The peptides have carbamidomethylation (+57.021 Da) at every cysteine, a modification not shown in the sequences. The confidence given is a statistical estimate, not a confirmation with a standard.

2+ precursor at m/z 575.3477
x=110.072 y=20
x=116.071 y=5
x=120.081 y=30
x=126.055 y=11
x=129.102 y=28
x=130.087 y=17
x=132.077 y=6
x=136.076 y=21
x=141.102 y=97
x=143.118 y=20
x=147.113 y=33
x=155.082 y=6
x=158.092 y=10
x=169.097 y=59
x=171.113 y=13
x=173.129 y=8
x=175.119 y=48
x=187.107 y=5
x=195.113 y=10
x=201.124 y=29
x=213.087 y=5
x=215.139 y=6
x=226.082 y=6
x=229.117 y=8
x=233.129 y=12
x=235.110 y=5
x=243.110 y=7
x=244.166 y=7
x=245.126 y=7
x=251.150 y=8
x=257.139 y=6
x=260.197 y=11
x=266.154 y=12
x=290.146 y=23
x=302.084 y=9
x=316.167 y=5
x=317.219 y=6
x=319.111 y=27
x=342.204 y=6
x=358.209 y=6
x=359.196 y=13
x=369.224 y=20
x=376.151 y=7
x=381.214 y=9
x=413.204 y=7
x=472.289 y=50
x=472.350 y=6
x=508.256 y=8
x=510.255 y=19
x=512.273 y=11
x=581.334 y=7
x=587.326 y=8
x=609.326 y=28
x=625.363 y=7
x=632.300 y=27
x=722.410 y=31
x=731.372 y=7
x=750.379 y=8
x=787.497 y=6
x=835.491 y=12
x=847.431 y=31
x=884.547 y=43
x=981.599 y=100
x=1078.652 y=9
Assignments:
ion	m/z
y1-H2O	129.102
y1-NH3	130.087
a2	141.102
y1	147.113
b2	169.097
y2	260.197
b3	266.154
int(EVI)	342.204
int(PPSV)	381.214
int(PSVE)	413.204
y4	472.350
int(PPSVE)	510.255
int(PSVEV)	512.273
int(PPSVEV)	609.326
y7	787.497
y8	884.547
y9	981.599
y10	1078.652
Peptide call: APPPSVEVILK - 0.99
Mods: none
Precursor error: +0.3 ppm
Intensity explained: 44%
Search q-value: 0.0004
Residues whose order the peaks leave open: S5-E7, V8-I9

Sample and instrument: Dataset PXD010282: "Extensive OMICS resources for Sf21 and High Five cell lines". Organisms in this study: Spodoptera frugiperda and Trichoplusia ni. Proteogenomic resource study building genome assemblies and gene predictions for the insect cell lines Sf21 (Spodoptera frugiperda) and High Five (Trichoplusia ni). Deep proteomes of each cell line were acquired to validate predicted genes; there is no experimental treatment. Sample conditions: strain: Sf21; material: cells; extract: tryptic peptides, high pH reversed-phase prefractionated; method: MaxQuant Andromeda peak list, HCD FTMS. Digestion protease: trypsin. Charge deconvolution was applied to those fragments whose charge was readable.